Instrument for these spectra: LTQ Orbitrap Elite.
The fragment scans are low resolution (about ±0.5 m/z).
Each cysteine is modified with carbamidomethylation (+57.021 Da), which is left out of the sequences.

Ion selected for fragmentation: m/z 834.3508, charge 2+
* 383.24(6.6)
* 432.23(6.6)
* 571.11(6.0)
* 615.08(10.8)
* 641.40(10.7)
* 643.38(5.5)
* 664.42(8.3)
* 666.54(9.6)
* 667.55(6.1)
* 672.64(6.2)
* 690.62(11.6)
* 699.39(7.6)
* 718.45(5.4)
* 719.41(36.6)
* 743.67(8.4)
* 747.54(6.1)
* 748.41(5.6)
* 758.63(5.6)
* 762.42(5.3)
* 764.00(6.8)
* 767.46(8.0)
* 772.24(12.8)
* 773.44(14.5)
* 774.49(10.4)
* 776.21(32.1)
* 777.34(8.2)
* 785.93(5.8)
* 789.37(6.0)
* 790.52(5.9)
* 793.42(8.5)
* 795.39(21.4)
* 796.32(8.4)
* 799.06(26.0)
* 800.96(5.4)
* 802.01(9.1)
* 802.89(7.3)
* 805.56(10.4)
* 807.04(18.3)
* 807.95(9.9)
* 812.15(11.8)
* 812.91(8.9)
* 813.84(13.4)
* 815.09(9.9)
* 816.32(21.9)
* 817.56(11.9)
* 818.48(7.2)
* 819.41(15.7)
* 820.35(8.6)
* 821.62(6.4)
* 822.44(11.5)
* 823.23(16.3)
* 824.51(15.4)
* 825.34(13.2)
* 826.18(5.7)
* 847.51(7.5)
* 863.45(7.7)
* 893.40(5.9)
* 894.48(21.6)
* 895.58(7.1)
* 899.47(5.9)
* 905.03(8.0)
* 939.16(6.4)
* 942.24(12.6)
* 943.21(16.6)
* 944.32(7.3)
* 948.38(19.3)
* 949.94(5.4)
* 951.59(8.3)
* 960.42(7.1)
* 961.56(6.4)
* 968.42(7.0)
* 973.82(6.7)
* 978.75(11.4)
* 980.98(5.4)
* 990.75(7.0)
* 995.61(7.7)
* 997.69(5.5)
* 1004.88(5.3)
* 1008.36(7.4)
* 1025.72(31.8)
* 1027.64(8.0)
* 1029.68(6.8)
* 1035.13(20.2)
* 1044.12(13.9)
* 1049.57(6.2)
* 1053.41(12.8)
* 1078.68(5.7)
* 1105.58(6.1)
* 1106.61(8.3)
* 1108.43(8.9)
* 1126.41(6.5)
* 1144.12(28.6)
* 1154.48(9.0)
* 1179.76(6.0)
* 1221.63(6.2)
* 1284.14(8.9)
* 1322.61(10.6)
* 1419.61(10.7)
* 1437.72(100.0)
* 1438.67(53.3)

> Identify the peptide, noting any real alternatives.
[Ammonia-loss]-CKLEEMGFKDTDPD [near certain, 99%]

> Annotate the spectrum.
  643.38 b5
  719.41 b12++
  819.41 y7-H2O
  820.35 y7-H2O M+1
  894.48 y8
  895.58 y8 M+1
  960.42 b8-H2O
  1025.72 y9
  1106.61 b9
  1154.48 y10
  1221.63 b10
  1322.61 b11
  1419.61 b12-H2O
  1437.72 b12
  1438.67 b12 M+1

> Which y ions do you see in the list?
y8, y9 and y10.

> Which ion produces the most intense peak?
Identity of m/z 1437.72: b12 - the first 12 residues (CKLEEMGFKDTD), charge 1+.

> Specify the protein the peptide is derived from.
Septin-6 (Septin6, Q9R1T4), residues 301 to 314 (shared; other genes: 1).

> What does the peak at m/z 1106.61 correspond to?
Ion b9 is the peak at m/z 1106.61: the first 9 residues (CKLEEMGFK), charge 1+.